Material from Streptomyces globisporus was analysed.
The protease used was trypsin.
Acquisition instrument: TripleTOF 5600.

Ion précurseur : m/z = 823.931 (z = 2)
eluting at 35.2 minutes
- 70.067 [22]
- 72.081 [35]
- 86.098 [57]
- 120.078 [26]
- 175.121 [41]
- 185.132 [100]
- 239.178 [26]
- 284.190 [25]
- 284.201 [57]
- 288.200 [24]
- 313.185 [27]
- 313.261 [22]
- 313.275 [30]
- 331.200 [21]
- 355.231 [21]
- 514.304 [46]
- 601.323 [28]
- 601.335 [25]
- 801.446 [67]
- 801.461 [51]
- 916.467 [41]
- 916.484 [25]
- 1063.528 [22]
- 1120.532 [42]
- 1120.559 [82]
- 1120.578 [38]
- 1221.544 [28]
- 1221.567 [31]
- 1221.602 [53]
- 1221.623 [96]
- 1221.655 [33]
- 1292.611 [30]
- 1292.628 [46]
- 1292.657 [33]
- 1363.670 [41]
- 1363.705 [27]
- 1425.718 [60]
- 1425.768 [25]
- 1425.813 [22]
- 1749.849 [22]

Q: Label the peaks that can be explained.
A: {"175.12": "y1 +R", "288.20": "y2 +L", "514.30": "y4 +PE", "601.34": "y5 +S", "801.45": "y7 +SL", "916.47": "y8 +D", "1063.53": "y9 +F", "1120.56": "y10 +G", "1221.60": "y11 +T", "1292.66": "y12 +A", "1363.67": "y13 +A", "185.13": "b2 +AL", "284.20": "b3 +V", "355.23": "b4 +A", "70.07": "imm(P)", "72.08": "imm(V)", "86.10": "imm(L/I)", "120.08": "imm(F)"}

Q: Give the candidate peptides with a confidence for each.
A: ALVAATGFDSLSPELR
Match probability: 0.90

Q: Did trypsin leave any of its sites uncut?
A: No site was missed.

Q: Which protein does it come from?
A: Isoleucine--tRNA ligase (ileS, A0ABN8UXN6), residues 834 to 849.

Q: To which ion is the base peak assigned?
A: You are looking at b2 at m/z 185.132, which corresponds to the first 2 residues (AL), charge 1+.

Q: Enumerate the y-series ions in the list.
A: y1, y2, y4, y5, y7, y8, y9, y10, y11, y12 and y13.